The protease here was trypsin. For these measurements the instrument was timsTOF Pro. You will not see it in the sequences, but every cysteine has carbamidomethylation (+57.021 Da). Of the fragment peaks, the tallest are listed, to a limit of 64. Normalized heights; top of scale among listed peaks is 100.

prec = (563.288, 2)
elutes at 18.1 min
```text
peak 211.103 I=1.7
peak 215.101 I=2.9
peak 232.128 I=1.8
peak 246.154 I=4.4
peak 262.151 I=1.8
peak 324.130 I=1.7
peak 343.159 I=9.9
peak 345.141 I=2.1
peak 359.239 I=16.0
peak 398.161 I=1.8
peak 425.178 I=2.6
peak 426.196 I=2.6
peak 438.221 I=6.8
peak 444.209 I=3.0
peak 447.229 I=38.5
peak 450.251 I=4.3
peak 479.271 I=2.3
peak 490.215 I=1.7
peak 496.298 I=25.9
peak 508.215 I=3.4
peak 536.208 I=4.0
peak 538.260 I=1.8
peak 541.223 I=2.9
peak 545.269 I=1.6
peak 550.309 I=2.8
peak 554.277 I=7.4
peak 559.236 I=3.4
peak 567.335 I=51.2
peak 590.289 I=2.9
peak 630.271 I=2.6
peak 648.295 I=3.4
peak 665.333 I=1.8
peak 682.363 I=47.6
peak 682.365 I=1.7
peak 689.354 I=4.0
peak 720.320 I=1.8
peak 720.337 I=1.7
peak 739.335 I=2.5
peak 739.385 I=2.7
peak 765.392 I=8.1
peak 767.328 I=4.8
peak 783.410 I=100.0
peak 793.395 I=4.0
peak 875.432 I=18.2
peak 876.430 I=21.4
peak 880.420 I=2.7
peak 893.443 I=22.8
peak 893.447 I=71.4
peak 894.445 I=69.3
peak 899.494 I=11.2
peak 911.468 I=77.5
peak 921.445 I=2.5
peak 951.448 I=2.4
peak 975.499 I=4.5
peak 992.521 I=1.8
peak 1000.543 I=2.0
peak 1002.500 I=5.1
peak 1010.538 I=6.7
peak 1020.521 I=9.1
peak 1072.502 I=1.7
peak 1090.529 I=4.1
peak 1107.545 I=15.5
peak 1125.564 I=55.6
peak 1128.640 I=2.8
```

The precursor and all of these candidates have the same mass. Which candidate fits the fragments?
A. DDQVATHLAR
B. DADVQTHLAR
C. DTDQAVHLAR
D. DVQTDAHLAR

DVQTDAHLAR, labeled D. The number of matched b and y ions is 8 for A, 8 for B, 8 for C and 16 for D.

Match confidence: 99%
Explained peaks:
y7: 783.41
y8: 911.47
y8-H2O: 893.45
y8-NH3: 894.45
parent: 1125.56
y5: 567.34
y6: 682.36
y8-H2O++: 447.23
y4: 496.30
y3: 359.24
b3: 343.16
y7-H2O: 765.39
parent-H2O++: 554.28
y9: 1010.54
b7: 767.33
y2: 246.15
b5: 559.24
b4: 444.21
b2: 215.10
b5-H2O: 541.22
y5-NH3: 550.31
b8: 880.42
b6: 630.27
internal-TDAH: 425.18
b4-H2O: 426.20
a7: 739.34
b9: 951.45
y4-NH3: 479.27
internal-QTD: 345.14
y6-NH3: 665.33
y9-H2O: 992.52
internal-DAH: 324.13